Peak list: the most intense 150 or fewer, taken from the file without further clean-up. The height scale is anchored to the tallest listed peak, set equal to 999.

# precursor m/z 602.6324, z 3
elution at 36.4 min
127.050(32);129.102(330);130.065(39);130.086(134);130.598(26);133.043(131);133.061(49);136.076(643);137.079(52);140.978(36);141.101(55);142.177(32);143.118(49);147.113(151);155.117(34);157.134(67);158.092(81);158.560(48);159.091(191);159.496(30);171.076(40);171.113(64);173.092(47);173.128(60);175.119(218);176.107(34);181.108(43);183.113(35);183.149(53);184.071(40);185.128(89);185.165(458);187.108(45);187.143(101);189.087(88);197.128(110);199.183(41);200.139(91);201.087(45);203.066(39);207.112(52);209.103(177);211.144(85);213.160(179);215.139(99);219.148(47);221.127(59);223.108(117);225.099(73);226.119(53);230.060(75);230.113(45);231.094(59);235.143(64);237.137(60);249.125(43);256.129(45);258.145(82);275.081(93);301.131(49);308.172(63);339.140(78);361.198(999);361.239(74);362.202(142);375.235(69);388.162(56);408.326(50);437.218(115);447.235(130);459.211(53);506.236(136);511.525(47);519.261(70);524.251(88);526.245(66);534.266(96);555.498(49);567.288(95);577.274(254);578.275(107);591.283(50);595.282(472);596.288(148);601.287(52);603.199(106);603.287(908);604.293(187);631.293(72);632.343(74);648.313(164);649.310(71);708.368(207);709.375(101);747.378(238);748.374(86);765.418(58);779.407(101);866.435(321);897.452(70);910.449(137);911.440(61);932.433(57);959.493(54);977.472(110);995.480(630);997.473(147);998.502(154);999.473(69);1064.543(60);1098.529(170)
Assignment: HAVESALTSYVNSHYK (near certain, 99%)
Calculated monoisotopic mass: 1804.8744 Da; Share of listed intensity explained: 34%; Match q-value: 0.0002; Protein: F-actin-capping protein subunit alpha (RRG08_001152, A0AAE1CN86); Residues: 170-185; Measured neutral mass: 1804.875 Da; Stretches of unproven order: H1-A2, H14-Y15
Explained peaks: 147.11 is y1; 447.24 is y3; 534.27 is y4; 648.31 is y5; 747.38 is y6; 910.45 is y7; 997.47 is y8; 1098.53 is y9; 209.10 is b2; 308.17 is b3; 437.22 is b4; 524.25 is b5; 595.28 is b6; 708.37 is b7; 129.10 is y1-H2O; 130.09 is y1-NH3; 631.29 is y5-NH3; 506.24 is b5-H2O; 577.27 is b6-H2O; 181.11 is a2; 567.29 is a6; 339.14 is internal-NSH; 388.16 is internal-SHY; 136.08 is Imm-Y; 137.08 is Imm-Y iso1; 578.28 is b6-H2O iso1; 596.29 is b6 iso1; 709.38 is b7 iso1

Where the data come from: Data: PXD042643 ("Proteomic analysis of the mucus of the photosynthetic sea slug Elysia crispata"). This one is from Elysia crispata. The study characterises the protein composition of mucus secreted by the photosynthetic sea slug Elysia crispata. Mucus was collected from laboratory-reared adults as three pooled samples (seven animals each) to assess sampling reproducibility and annotate mucus protein functions. Sample conditions: material: mucus; time: adult. Peptides were generated by digestion with trypsin. Spectra from Q Exactive, fragmentation method HCD.